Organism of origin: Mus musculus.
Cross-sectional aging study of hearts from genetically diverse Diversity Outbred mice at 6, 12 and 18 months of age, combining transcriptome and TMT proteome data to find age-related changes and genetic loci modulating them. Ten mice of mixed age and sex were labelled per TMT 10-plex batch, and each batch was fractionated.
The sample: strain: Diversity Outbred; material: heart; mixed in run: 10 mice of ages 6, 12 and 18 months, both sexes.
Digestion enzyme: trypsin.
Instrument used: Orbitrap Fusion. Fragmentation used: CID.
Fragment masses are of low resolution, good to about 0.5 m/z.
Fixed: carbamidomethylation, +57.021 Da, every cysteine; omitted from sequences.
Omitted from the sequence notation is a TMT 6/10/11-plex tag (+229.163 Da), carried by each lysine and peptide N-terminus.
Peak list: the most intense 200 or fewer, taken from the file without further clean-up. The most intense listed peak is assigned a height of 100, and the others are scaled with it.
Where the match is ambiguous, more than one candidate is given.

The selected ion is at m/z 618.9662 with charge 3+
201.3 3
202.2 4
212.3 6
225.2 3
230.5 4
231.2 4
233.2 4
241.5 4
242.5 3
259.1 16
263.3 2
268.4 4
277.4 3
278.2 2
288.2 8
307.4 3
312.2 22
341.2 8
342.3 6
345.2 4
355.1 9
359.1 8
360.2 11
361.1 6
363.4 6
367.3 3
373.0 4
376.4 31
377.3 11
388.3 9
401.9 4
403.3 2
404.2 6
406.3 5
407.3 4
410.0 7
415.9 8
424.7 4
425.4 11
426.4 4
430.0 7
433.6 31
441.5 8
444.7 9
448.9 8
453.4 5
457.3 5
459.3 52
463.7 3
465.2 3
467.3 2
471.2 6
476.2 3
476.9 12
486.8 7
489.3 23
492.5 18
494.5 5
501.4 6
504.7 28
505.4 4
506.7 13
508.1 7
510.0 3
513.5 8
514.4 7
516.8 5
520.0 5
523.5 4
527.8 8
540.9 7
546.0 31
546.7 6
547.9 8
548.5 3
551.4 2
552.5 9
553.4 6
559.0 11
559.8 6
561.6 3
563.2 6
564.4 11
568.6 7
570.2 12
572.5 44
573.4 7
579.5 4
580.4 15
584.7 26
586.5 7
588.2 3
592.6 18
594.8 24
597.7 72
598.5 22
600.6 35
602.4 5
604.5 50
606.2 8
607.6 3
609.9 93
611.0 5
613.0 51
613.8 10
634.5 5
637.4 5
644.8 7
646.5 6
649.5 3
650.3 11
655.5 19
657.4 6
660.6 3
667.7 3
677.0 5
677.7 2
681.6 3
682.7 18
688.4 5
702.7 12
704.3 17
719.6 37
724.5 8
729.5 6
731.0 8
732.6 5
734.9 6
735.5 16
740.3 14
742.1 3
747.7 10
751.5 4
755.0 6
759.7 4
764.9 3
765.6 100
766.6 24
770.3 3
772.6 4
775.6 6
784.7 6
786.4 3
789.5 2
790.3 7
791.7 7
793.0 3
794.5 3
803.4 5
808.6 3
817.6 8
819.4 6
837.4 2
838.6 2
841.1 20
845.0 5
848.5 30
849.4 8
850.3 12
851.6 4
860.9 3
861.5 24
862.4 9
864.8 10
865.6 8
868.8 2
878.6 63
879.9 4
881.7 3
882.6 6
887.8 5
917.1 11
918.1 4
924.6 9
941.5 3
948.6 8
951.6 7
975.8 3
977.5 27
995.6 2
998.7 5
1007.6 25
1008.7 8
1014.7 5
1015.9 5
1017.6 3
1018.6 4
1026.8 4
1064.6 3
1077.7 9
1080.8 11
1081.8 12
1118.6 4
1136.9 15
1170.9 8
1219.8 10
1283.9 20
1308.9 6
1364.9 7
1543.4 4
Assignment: EYQDIEEM(ox)IFHR
How sure: near certain, 99%
Lower-ranked matches: none
Chemical formula: C79[13C]4H124N19[15N]O26S; Theoretical neutral mass: 1853.8821 Da; Mass error: -2.9 ppm; Intensity explained: 30%; Bonds covered: 9 of 11; From protein: Amine oxidase [copper-containing] 3 (Aoc3, O70423); Protein positions: 175-186; Organism: Mus musculus; Order not fixed by the main ion series: E1-Q3
Labelled peaks:
312.2,y2
459.3,y3
572.5,y4
719.6,y5
848.5,y6
977.5,y7
489.3,y7^2
546.0,y8^2
650.3,b3
765.6,b4
878.6,b5
1007.6,b6
504.7,b6^2
841.1,b11^2
861.5,b5-17
613.0,precursor-18^3
573.4,y4+i
766.6,b4+i
849.4,y6+i
862.4,b5-17+i
1008.7,b6+i